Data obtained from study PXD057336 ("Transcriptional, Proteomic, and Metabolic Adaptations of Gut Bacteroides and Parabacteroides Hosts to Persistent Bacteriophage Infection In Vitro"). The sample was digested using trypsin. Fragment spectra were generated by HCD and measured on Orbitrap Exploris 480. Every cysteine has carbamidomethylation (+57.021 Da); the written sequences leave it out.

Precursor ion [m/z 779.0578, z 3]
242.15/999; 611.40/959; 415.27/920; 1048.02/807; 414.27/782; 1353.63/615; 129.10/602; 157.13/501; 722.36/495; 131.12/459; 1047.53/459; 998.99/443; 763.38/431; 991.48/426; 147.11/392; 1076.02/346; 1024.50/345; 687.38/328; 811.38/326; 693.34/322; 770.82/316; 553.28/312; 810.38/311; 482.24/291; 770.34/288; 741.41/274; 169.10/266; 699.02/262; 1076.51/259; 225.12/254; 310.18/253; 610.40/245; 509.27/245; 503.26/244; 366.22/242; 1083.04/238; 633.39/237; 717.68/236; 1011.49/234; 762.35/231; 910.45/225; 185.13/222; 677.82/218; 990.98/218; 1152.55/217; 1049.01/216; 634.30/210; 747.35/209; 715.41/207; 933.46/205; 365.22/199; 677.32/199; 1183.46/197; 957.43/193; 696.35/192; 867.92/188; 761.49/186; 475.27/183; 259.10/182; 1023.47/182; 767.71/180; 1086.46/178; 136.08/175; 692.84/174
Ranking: {"LQLDAAEKLPAVEGHEEQTEK": "fairly confident, 90%"}
PTMs: none
Monoisotopic mass: 2334.1703 Da
From protein: DUF3829 domain-containing protein (DWX27_17730, A0AAQ0LKL6)
Protein positions: 224-244
Taxon: Bacteroides intestinalis
Measured neutral mass: 2334.152 Da
Order not shown by the fragments: L1-Q2, A5-L9, P10-V12, G14-E16, E17-E20
Ions assigned:
242.15 b(2)
1353.63 y(12)
129.10 y(1)-H2O
1047.53 y(19)(2+)
991.48 y(18)(2+) isotope
147.11 y(1)
225.12 b(2)-NH3
677.82 y(12)(2+) isotope
990.98 y(18)(2+)
634.30 y(5)
933.46 y(17)(2+)
677.32 y(12)(2+)
957.43 y(8)
1086.46 y(9)